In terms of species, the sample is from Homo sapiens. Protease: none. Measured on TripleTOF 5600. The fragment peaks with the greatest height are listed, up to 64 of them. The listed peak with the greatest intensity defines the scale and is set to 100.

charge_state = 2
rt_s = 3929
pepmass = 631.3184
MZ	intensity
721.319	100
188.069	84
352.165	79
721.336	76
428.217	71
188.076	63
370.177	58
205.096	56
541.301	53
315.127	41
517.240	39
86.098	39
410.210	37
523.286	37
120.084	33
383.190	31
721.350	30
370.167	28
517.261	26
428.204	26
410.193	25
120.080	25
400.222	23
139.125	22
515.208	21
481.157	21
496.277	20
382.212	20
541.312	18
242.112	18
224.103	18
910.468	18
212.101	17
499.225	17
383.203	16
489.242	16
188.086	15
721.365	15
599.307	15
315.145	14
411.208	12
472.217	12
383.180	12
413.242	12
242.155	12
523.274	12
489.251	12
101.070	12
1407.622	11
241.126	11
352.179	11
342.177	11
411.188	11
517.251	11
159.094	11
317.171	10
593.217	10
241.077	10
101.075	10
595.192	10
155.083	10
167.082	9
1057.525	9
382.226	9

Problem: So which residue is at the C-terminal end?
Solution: Tryptophan, symbol W.

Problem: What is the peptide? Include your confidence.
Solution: QEGLIPGSQFW - 0.99

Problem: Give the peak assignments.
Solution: immonium L/I 86.098, a1 101.070, immonium F 120.080, immonium W 159.094, y1 205.096, internal-PGS-H2O 224.103, internal-PGS 242.112, b3 315.127, y2 352.165, a4 400.222, b4-H2O 410.210, b4-NH3 411.188, internal-EGLI 413.242, b4 428.217, internal-PGSQF 517.240, b5-H2O 523.286, b5 541.301, y6 721.336, b9 910.468, b10 1057.525